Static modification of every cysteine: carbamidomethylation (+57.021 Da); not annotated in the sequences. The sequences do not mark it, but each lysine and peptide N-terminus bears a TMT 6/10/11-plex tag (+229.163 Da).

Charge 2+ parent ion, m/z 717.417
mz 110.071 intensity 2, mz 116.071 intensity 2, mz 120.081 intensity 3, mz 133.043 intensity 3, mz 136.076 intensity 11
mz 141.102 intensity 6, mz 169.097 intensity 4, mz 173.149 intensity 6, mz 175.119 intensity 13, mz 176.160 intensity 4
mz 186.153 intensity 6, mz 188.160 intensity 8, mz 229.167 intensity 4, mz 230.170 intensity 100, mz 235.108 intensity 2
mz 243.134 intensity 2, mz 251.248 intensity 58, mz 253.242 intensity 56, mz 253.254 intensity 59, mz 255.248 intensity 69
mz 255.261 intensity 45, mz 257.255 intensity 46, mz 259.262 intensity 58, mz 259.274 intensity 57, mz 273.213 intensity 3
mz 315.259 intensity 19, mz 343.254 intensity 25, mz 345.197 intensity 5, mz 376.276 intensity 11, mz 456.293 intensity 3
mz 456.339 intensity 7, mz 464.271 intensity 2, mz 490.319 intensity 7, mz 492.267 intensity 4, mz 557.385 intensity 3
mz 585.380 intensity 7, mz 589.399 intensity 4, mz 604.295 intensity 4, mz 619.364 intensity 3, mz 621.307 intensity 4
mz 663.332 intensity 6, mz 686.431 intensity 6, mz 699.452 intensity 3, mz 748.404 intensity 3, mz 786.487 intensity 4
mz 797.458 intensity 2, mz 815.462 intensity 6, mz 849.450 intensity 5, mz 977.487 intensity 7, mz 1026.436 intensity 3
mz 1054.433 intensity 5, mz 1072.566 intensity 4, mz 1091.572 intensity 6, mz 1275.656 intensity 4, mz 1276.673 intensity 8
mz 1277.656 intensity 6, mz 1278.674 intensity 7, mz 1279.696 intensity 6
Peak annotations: cleaved tag at 230.17; a1 at 315.26; b1 at 343.25; y1 at 376.28; b2 at 456.34; y2 at 490.32; a3 at 557.39; b3 at 585.38; y3 at 619.36; b4 at 686.43; y4 at 748.40; b5-18 at 797.46; b5 at 815.46; y5 at 849.45; y7 at 1091.57
ID: IIETEENK, probability 90%
Mods: only the fixed ones; Calculated mass: 1432.8179 Da; Explained intensity: 25%; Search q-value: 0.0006; From protein: DnaJ homolog subfamily C member 11 (MGAL_10B018082, A0A8B6FMF3); Species: Mytilus galloprovincialis; Residues whose order the peaks leave open: none

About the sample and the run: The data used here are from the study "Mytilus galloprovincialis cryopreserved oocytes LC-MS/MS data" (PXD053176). The sample analysed here came from Mytilus galloprovincialis. Sample conditions: material: oocytes; multiplexed conditions: seawater control, DMSO 1.5 M, ethylene glycol 1.5 M, each cryoprotectant with flash freezing or monitored slow freezing; fraction: 2. Cleaved with trypsin. Analysis was carried out on LTQ Orbitrap Elite.